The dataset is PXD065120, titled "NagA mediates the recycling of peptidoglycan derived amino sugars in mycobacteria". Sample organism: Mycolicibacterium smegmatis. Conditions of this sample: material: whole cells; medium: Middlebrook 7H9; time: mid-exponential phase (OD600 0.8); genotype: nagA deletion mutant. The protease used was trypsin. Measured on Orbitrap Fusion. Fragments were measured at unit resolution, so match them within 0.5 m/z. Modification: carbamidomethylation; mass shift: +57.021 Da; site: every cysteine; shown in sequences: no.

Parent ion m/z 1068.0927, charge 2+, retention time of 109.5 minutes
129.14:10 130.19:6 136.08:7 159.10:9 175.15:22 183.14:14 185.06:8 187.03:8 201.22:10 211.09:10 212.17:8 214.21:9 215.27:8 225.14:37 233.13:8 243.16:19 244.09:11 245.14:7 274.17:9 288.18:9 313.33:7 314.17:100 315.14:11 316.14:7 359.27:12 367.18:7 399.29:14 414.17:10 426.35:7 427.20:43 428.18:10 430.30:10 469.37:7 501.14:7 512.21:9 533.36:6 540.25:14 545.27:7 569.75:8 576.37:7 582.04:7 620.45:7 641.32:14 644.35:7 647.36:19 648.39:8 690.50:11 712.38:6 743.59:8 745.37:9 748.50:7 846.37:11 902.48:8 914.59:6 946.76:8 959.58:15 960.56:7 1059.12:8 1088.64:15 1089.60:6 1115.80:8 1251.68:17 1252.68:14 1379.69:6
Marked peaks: y1 at 175.15; y2 at 288.18; y3 at 359.27; y4 at 430.30; y7 at 745.37; y8 at 846.37; y9 at 959.58; y10 at 1088.64; y11 at 1251.68; y12 at 1379.69; y12++ at 690.50; b2 at 243.16; b3 at 314.17; b4 at 427.20; b5 at 540.25; b6 at 641.32; y16-H2O++ at 902.48; b2-H2O at 225.14; a4 at 399.29; precursor-H2O++ at 1059.12; imm. Y at 136.08; b4 13C at 428.18; y9 13C at 960.56; y10 13C at 1089.60; y11 13C at 1252.68
Candidate peptides:
* [+42.0106]-TVALLTDKYELTMLAAALR [99%]
Precursor mass error: +0.0 ppm
Bonds covered: 15 of 18
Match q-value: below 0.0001
Protein: Nicotinate phosphoribosyltransferase (MSMEI_4784, I7G6B0)
Species: Mycolicibacterium smegmatis
Neutral mass: 2134.171 Da
Order not shown by the fragments: T1-V2, M13-A15